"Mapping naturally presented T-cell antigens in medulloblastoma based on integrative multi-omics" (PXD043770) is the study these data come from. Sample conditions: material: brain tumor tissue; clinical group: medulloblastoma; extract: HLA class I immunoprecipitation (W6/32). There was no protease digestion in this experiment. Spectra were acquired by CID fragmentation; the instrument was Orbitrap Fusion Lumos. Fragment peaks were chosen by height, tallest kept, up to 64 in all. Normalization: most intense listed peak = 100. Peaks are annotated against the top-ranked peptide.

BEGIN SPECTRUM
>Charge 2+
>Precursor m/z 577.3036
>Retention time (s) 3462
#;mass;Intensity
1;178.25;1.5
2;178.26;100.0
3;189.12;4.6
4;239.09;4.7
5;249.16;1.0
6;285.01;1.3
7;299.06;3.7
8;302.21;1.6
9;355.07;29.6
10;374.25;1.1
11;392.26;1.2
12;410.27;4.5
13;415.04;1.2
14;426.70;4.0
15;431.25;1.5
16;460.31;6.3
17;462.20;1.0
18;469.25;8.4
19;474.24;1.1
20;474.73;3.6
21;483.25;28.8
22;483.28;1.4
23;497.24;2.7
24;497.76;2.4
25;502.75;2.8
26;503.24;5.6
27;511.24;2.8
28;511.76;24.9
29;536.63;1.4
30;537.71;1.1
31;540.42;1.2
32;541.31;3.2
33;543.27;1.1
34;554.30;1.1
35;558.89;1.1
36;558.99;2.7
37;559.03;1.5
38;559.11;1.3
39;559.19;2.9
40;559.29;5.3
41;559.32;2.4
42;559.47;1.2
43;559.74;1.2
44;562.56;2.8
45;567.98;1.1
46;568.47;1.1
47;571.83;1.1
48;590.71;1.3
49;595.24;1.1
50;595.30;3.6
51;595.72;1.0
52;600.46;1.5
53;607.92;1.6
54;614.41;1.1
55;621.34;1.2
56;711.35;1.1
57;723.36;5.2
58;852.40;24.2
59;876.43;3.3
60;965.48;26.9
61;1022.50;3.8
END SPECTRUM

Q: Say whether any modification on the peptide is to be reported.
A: Modifications to report: none.

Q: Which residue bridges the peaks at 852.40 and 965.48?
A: The gap comes to 113.08. The residue that fits is leucine or isoleucine (L/I), residue mass 113.08.

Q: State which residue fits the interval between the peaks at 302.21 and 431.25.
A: Difference 129.04, in line with glutamate (E) (residue mass 129.04).

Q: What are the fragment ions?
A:
* 189.12 = y2 +GL
* 302.21 = y3 +I
* 431.25 = y4 +E
* 595.30 = b4
* 723.36 = b5 +Q
* 852.40 = b6 +E
* 426.70 = b6^2+
* 965.48 = b7 +I
* 483.25 = b7^2+
* 1022.50 = b8 +G
* 511.76 = b8^2+
* 474.24 = b7-18^2+
* 474.73 = b7-17^2+
* 502.75 = b8-18^2+
* 503.24 = b8-17^2+

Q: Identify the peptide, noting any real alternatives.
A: {"RQYFQEIGL": "very high, 99%"}